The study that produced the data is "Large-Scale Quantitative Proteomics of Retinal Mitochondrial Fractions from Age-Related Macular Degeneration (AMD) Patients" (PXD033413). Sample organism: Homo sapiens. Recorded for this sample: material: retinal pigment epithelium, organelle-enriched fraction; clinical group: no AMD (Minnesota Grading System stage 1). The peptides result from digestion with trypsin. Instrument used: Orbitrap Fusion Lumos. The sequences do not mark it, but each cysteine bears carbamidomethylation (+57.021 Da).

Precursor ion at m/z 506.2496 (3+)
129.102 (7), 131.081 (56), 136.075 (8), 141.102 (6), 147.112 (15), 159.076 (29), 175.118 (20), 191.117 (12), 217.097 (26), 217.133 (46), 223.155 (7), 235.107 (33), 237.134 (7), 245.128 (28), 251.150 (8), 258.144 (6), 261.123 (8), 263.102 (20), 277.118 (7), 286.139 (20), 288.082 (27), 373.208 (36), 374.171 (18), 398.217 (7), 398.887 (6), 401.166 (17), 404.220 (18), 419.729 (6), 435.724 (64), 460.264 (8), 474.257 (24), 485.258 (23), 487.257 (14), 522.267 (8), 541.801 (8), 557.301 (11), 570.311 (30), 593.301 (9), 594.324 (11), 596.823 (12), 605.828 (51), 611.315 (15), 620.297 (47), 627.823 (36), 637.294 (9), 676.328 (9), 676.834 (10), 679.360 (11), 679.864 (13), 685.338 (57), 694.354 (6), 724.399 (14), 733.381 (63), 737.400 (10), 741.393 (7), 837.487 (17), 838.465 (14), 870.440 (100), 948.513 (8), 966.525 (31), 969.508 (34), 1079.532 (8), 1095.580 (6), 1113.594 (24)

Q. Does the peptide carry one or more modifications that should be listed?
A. No, none to report.

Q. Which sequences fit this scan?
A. FDDGLVHLCWVR 99%

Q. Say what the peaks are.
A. y_1+ (175.12), int HL-CO (223.16), a_2+ (235.11), int VH (237.13), int HL (251.15), b_2+ (263.10), int DGL (286.14), int DDG (288.08), int DDGL (401.17), y_6++ (435.72), y_3+ (460.26), y_7++ (485.26), y_8++ (541.80), y_9++ (570.31), y_4+ (620.30), y_10++ (627.82), y_11-H2O++ (676.33), y_11-H2O++ iso1 (676.83), y_11++ (685.34), y_5+ (733.38), y_6+ (870.44), y_7+ (969.51)

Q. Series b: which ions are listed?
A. b2.

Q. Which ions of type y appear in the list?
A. y1, y3, y4, y5, y6, y7, y8, y9, y10 and y11.

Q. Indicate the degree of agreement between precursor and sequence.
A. The computed m/z is 506.2504; the error is therefore -1.5 ppm.

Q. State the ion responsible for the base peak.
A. Ion: y_6+. m/z: 870.440. Corresponds to the last 6 residues (HLCWVR), charge 1+.